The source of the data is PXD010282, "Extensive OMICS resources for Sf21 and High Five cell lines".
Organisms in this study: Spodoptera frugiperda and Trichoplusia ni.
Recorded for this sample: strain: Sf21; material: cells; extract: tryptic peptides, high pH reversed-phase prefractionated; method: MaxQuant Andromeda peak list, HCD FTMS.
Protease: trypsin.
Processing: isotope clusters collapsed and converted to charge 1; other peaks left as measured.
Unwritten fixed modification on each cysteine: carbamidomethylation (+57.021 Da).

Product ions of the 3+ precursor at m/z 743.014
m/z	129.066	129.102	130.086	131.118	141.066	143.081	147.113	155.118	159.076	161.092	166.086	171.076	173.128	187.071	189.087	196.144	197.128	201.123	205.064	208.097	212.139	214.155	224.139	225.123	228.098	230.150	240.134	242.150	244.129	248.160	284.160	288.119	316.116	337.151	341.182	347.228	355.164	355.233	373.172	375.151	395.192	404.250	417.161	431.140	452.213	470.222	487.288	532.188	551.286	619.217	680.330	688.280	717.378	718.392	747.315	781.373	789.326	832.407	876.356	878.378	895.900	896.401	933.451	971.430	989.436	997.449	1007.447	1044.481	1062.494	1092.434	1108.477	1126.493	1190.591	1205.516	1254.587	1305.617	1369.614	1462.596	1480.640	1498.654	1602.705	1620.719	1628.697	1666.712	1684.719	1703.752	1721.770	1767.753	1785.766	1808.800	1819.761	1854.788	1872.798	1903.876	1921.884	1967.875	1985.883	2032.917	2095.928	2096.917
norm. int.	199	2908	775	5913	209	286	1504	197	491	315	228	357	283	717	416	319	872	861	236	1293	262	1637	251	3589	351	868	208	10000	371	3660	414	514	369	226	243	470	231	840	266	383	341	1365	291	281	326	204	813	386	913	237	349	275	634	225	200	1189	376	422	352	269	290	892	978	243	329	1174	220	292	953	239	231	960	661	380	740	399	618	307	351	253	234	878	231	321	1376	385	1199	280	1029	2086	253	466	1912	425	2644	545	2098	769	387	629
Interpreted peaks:
242.15 b2
248.16 y2
225.12 b2-NH3
129.10 y1-H2O
1921.88 y18-CH4SO
1985.88 y18
1808.80 y17-CH4SO
1872.80 y17
214.16 a2
147.11 y1
1684.72 y15
404.25 y4
1721.77 y16-CH4SO
781.37 y7
997.45 y9
1785.77 y16
933.45 y9-CH4SO
1126.49 y10
1062.49 y10-CH4SO
551.29 y5
896.40 y8
1620.72 y15-CH4SO
230.15 y2-H2O
201.12 int LS
355.23 b3
487.29 y5-CH4SO
130.09 y1-NH3
1254.59 y11
187.07 int GE
1190.59 y11-CH4SO
717.38 y7-CH4SO
2096.92 y19-NH3
1369.61 y12
1967.88 y18-H2O
288.12 int TGE
159.08 int TG
347.23 y3
1854.79 y17-H2O
832.41 y8-CH4SO
189.09 int ST
1305.62 y12-CH4SO
2095.93 y19-H2O
375.15 int STGE
244.13 int DK
316.12 int GEE
171.08 int ST-H2O
1480.64 y13-H2O
680.33 y6
1666.71 y15-H2O
161.09 int ST-CO
417.16 int TGEE
173.13 int LS-CO
431.14 int GEED
1767.75 y16-H2O
373.17 int EDK
1498.65 y13
224.14 b2-H2O
205.06 int M[+15.9949]G
355.16 int EDK-H2O
1108.48 y10-H2O
141.07 int TG-H2O
Putative peptide: IQLSTGEEDKETDTEM[+15.9949]GVTK - 99%
Chemical formula: C90H151N23O40S; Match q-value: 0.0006; Precursor neutral mass: 2226.020 Da